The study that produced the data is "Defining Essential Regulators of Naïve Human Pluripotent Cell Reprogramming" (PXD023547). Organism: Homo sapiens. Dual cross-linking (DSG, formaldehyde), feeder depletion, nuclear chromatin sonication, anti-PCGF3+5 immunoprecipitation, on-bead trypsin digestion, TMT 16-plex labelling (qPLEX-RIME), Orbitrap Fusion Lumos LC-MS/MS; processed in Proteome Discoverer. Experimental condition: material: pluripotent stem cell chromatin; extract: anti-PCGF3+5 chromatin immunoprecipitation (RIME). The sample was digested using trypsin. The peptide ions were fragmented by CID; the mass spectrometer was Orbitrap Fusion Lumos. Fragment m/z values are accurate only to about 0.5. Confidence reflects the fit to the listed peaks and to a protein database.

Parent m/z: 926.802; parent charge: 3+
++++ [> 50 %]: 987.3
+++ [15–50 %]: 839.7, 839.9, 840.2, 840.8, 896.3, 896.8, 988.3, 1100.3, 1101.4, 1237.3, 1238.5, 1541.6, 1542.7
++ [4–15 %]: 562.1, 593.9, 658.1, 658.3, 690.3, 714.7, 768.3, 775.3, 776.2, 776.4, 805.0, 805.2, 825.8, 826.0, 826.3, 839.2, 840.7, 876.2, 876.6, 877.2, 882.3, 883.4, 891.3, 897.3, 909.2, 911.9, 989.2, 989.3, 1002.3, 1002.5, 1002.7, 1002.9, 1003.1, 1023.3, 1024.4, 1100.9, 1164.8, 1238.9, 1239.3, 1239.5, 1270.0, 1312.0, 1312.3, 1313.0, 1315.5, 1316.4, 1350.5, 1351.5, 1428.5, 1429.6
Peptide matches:
  [+304.2071]-EQQN[+0.9840]AFYEILHLPN[+0.9840]LTEEQR	moderate, 75%
  [+304.2071]-EQQ[+0.9840]NAFYEILHLPN[+0.9840]LTEEQR	very weak, 10%
  [+304.2071]-EQQN[+0.9840]AFYEILHLPNLTEEQ[+0.9840]R	very weak, 5%
The peaks do not settle the modification site.
Protein: Immunoglobulin G-binding protein A (spa, P38507) | Location: 277-296 | Taxon: Staphylococcus aureus | Measured neutral mass: 2777.384 Da
Peaks accounted for for the leading candidate: 775.3 = y6, 987.3 = y8, 1237.3 = y10, 1350.5 = y11, 562.1 = b2, 690.3 = b3, 805.2 = b4, 876.2 = b5, 1023.3 = b6, 1315.5 = b8, 1428.5 = b9, 1541.6 = b10, 839.7 = b11^2, 896.8 = b12^2, 1002.3 = b14^2, 1238.9 = b18^2, 776.2 = y6+i, 988.3 = y8+i, 1024.4 = b6+i, 1316.4 = b8+i, 1351.5 = y11+i, 1429.6 = b9+i, 1542.7 = b10+i